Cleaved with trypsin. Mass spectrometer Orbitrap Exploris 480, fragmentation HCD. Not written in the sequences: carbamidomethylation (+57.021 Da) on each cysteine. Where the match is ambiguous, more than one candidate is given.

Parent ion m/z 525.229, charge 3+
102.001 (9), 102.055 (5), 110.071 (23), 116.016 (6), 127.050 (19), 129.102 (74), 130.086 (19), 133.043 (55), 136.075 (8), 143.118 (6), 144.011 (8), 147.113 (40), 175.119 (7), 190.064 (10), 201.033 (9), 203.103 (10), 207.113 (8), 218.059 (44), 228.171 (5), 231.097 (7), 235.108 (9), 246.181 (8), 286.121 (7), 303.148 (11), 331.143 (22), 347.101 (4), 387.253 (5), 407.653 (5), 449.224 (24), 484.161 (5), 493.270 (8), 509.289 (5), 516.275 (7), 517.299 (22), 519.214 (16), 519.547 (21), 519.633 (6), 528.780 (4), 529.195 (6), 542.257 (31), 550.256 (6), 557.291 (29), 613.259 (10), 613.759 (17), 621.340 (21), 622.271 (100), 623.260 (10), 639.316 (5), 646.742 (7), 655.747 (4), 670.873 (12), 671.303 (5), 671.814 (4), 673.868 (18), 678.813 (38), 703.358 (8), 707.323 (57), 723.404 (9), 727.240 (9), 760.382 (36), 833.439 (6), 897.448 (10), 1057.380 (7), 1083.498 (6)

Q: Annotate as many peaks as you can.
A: 147.113 [y1+]; 246.181 [y2+]; 517.299 [y5+]; 703.358 [y7+]; 760.382 [y8+]; 897.448 [y9+]; 449.224 [y9++]; 1083.498 [y11+]; 542.257 [y11++]; 622.271 [y12++]; 678.813 [y13++]; 707.323 [y14++]; 218.059 [b2+]; 331.143 [b3+]; 407.653 [b7++]; 1057.380 [b10+]; 529.195 [b10++]; 129.102 [y1-H2O+]; 130.086 [y1-NH3+]; 228.171 [y2-H2O+]; 613.259 [y12-H2O++]; 613.759 [y12-NH3++]; 655.747 [b13-H2O++]; 133.043 [a1+]; 190.064 [a2+]; 303.148 [a3+]; 347.101 [int(CGE)]; 484.161 [int(CGEH)]; 102.055 [imm. E]; 110.071 [imm. H]

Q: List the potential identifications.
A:
1) CGICGEHGGEPSSVK, 0.99

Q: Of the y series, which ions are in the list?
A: y1, y2, y5, y7, y8, y9, y11, y12, y13 and y14.

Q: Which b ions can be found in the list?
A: b2, b3, b7 and b10.

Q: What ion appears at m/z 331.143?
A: m/z 331.143 = b3+; the first 3 residues (CGI), charge 1+.